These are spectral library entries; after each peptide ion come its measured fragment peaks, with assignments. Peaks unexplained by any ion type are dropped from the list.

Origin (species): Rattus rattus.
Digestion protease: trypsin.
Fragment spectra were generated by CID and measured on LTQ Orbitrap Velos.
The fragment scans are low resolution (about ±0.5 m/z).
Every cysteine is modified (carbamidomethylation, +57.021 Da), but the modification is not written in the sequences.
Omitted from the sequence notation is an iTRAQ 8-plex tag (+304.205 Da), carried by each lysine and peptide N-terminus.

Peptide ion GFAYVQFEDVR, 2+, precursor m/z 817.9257
257.22 39 y2-NH3
274.25 684 y2
362.34 227 b1
389.29 53 y3
481.36 195 a2
509.31 260 b2
510.30 38 b2 iso1
518.27 31 y4
552.37 109 a3
580.36 265 b3
581.37 36 b3 iso1
665.41 138 y5
666.45 56 y5 iso1
715.48 101 a4
743.47 314 b4
744.49 76 b4 iso1
775.43 65 y6-H2O
776.47 109 y6-NH3
777.58 27 y6-NH3 iso1
793.46 76 y6
842.57 229 b5
843.66 91 b5 iso1
892.58 233 y7
970.62 208 b6
971.62 73 b6 iso1
1055.59 302 y8
1056.55 131 y8 iso1
1117.60 78 b7
1118.73 36 b7 iso1
1126.63 324 y9
1127.61 175 y9 iso1
1246.73 81 b8
1247.63 45 b8 iso1
1273.65 145 y10
1274.73 111 y10 iso1
1344.69 20 b9-NH3
1361.68 999 b9
1362.66 580 b9 iso1
1460.75 42 b10
1461.74 37 b10 iso1
Match confidence: near certain